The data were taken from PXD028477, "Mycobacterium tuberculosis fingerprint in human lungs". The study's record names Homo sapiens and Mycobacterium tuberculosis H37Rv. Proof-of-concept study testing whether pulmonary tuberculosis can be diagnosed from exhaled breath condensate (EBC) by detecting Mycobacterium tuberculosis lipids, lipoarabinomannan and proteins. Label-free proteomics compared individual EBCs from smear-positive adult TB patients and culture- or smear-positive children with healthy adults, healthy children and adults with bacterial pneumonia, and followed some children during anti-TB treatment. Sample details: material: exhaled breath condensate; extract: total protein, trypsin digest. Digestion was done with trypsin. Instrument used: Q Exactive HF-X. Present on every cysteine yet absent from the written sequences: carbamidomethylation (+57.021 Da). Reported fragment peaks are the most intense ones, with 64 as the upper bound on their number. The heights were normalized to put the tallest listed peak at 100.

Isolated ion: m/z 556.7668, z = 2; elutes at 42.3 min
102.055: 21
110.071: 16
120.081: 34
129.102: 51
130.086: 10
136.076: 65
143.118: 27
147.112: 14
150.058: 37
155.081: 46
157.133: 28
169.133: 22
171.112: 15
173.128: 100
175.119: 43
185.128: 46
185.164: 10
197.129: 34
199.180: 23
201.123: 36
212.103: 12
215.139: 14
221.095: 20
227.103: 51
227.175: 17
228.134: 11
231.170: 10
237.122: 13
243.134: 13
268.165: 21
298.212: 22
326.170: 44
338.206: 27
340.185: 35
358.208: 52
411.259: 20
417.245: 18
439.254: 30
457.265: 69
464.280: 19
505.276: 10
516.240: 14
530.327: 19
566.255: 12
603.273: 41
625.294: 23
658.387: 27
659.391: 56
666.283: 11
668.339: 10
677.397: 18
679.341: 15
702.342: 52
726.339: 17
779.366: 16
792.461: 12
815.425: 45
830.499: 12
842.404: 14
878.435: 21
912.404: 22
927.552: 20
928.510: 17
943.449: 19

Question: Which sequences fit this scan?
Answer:
- SLEDYFPNK	0.99

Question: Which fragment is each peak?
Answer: 102.055 (imm E), 120.081 (imm F), 129.102 (y1-18), 130.086 (y1-17), 136.076 (imm Y), 147.112 (y1), 173.128 (a2), 201.123 (b2), 358.208 (y3), 505.276 (y4), 668.339 (y5), 912.404 (y7)

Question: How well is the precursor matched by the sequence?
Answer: m/z (calc) = 556.7666; error = +0.4 ppm.

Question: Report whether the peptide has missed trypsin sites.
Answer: The peptide contains none.